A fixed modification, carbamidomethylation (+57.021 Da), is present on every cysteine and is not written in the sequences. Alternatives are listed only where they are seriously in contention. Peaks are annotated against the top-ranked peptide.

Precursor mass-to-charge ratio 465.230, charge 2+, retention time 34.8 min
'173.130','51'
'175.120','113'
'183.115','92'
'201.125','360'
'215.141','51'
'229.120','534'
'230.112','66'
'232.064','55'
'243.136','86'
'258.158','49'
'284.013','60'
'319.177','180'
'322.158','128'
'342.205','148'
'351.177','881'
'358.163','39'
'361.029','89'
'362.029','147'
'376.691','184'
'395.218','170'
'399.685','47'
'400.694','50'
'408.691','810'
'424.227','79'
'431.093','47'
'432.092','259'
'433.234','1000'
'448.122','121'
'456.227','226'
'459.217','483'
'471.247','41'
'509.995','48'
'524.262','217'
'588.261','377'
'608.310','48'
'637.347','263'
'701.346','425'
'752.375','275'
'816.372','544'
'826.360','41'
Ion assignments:
175.120  y1
201.125  a2
215.141  internal LE-CO
229.120  b2
243.136  internal LE
258.158  y2-CH4SO
319.177  y5-CH4SO++
322.158  y2
342.205  b3
351.177  y5++
358.163  internal DLE
376.691  y6-CH4SO++
395.218  y3-CH4SO
399.685  y6-H2O++
408.691  y6++
433.234  parent-CH4SO++
456.227  parent-H2O++
459.217  y3
471.247  b4
524.262  y4-CH4SO
588.261  y4
608.310  b5
637.347  y5-CH4SO
701.346  y5
752.375  y6-CH4SO
816.372  y6
Likeliest peptide: IDLEHM[Oxidation]R
Match probability: 0.90
Runners-up: nothing close
Mods: oxidation on M6; Chemical formula: C38H64N12O13S; Calculated monoisotopic mass: 928.4437 Da; Protein match: Ras-related protein Rab-28 (RAB28, P51157); Residues: 131-137; Taxon: Homo sapiens; Neutral mass: 928.445 Da; Order taken from the database: none

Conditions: The sample was prepared from Homo sapiens. Protease used: trypsin. The technique used to fragment the peptides was HCD.